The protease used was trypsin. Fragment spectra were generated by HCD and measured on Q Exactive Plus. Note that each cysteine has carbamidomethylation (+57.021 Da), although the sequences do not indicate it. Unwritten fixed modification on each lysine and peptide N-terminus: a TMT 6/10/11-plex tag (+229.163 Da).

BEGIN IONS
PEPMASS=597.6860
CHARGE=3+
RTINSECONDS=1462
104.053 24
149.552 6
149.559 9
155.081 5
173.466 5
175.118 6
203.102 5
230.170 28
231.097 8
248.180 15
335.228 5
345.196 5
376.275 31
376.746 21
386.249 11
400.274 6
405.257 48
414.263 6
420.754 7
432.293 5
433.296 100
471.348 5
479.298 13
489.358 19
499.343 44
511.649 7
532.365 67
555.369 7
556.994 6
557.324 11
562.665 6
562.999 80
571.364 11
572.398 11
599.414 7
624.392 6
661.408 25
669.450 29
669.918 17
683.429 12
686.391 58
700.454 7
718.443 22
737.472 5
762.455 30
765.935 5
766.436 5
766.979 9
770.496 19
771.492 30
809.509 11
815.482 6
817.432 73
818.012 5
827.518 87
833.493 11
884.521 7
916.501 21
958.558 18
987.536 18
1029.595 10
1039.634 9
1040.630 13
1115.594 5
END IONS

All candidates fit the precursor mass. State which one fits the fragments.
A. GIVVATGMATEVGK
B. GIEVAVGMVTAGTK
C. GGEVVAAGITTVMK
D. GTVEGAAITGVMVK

The answer is A, GIVVATGMATEVGK.

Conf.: confident
What each peak is:
m/z 376.275: y1
m/z 433.296: y2
m/z 532.365: y3
m/z 661.408: y4
m/z 762.455: y5
m/z 833.493: y6
m/z 400.274: b2
m/z 499.343: b3
m/z 669.450: b5
m/z 770.496: b6
m/z 827.518: b7
m/z 958.558: b8
m/z 1029.595: b9
m/z 815.482: y6-H2O
m/z 809.509: b7-H2O
m/z 471.348: a3
m/z 203.102: internal-TE-CO
m/z 231.097: internal-TE
m/z 104.053: imm(M)
m/z 230.170: whole tag